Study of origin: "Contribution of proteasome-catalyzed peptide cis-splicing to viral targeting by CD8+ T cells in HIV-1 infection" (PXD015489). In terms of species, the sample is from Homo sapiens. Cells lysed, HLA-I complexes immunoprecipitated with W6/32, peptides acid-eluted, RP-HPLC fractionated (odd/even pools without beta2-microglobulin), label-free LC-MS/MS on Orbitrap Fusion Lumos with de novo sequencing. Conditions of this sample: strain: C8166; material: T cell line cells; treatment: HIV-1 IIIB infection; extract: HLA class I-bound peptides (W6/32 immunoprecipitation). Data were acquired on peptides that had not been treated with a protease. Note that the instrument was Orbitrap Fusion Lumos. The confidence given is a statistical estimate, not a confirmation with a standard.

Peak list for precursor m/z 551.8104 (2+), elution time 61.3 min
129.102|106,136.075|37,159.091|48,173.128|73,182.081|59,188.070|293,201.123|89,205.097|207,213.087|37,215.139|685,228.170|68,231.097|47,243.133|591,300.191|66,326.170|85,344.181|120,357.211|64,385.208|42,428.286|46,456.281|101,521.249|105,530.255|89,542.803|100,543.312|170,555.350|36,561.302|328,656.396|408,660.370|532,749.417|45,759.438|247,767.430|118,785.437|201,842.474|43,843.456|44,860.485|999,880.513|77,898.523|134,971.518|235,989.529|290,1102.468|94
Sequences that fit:
  IETVVKDLW (prob. 99%)
Calculated monoisotopic mass: 1101.6070 Da; Precursor mass error: -0.7 ppm; Share of listed intensity explained: 79%; Bonds covered: 7 of 8; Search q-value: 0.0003; Protein match: Terminal nucleotidyltransferase 4A (TENT4A, Q5XG87); Organism: Homo sapiens; Precursor neutral mass: 1101.606 Da; Order taken from the database: K6-D7
Marked peaks: 205.10 = y1; 561.30 = y4; 660.37 = y5; 759.44 = y6; 860.49 = y7; 989.53 = y8; 243.13 = b2; 344.18 = b3; 785.44 = b7; 898.52 = b8; 842.47 = y7-H2O; 843.46 = y7-NH3; 971.52 = y8-H2O; 326.17 = b3-H2O; 767.43 = b7-H2O; 880.51 = b8-H2O; 215.14 = a2; 542.80 = p-H2O^2; 173.13 = int(TV-CO); 201.12 = int(TV); 213.09 = int(ET-H2O); 228.17 = int(VK); 231.10 = int(ET); 300.19 = int(TVV); 357.21 = int(KDL); 428.29 = int(TVVK); 456.28 = int(VKDL); 159.09 = imm. W